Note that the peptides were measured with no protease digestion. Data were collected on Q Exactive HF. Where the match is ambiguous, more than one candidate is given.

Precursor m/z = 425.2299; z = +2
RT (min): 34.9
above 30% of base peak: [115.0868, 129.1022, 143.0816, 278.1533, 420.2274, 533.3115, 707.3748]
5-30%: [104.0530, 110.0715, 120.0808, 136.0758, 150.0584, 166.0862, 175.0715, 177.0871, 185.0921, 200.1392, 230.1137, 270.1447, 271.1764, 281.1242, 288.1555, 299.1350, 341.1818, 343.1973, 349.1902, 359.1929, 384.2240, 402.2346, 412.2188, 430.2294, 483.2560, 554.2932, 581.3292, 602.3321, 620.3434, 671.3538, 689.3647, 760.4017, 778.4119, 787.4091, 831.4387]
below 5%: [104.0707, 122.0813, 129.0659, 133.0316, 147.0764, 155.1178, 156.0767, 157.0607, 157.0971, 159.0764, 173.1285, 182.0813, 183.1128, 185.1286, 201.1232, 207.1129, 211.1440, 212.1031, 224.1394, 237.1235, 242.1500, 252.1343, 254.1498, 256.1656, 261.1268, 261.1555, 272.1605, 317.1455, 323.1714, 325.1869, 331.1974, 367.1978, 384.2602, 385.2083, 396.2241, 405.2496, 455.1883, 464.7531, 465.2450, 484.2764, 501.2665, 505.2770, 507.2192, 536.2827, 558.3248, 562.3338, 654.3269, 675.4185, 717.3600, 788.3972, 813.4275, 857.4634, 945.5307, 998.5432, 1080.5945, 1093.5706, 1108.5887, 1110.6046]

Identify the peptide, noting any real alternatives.
AASSIAAKM
Reliability: near certain

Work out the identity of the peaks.
y7 at 707.3748; a2 at 115.0868; b2 at 143.0816; y4 at 420.2274; y5 at 533.3115; y2 at 278.1533; y6 at 620.3434; y7-18 at 689.3647; y3 at 349.1902; internal-AK at 200.1392; b5-18 at 412.2188; y1 at 150.0584; b4-18 at 299.1350; y8 at 778.4119; b5 at 430.2294; b3 at 230.1137; internal-SSI-18 at 270.1447; y8-18 at 760.4017; internal-ASSI at 359.1929; internal-AAK at 271.1764; imm. M at 104.0530; a5 at 402.2346; internal-SS at 175.0715; y6-18 at 602.3321; b7-18 at 554.2932; b6-18 at 483.2560; internal-SSI at 288.1555; internal-SIAA at 343.1973; internal-AS at 159.0764; internal-SIA at 272.1605; internal-SS-28 at 147.0764; b3-18 at 212.1031; b4 at 317.1455; internal-SI at 201.1232; internal-SS-18 at 157.0607; internal-IA at 185.1286; y2-17 at 261.1268; internal-SI-28 at 173.1285; internal-IAA at 256.1656; b6 at 501.2665; internal-SI-18 at 183.1128; internal-IAAK at 384.2602; internal-SIA-18 at 254.1498

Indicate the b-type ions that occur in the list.
b2, b3, b4, b5 and b6.